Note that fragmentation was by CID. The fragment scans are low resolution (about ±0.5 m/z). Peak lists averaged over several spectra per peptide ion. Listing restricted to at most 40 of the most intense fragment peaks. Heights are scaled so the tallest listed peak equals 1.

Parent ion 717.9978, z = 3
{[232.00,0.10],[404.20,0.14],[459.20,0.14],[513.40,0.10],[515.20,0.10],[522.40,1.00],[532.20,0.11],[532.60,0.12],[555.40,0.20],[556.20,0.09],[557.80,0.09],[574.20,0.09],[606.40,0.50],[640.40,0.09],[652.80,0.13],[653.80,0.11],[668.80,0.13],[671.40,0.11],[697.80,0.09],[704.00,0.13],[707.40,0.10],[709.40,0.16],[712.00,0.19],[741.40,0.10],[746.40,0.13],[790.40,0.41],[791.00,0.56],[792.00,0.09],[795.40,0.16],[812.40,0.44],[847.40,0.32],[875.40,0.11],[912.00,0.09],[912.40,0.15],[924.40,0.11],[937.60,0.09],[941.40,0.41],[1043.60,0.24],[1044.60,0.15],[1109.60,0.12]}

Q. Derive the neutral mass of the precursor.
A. M = (m/z − 1.00728) × 3 = 2150.972 Da.

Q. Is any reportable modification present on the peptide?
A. Yes. On the peptide: acetylation on the N-terminus.

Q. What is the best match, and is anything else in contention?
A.
* [+42.0106]-SAEENPAAEPAPVTDVQGDGR 0.99

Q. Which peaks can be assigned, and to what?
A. 522.40 -> y10^2; 606.40 -> y12^2; 812.40 -> b8; 941.40 -> b9; 790.40 -> y16^2; 847.40 -> y8; 1043.60 -> y10; 555.40 -> b11^2; 712.00 -> parent-18^3; 795.40 -> b8-17; 912.40 -> y18^2; 1044.60 -> y10 iso1; 404.20 -> y4; 459.20 -> b4; 746.40 -> y7; 704.00 -> b14^2; 1109.60 -> b11; 924.40 -> b9-17; 532.20 -> y5; 513.40 -> y10-18^2; 741.40 -> b7; 557.80 -> y11^2

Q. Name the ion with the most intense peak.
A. What appears at m/z 522.40 is y10^2, namely the last 10 residues (PVTDVQGDGR), charge 2+.

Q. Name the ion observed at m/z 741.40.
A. That peak, m/z 741.40, is b7: the first 7 residues (SAEENPA), charge 1+.

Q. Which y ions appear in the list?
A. y4, y5, y7, y8, y10, y11, y12, y16 and y18.

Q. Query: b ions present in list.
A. b4, b7, b8, b9, b11 and b14.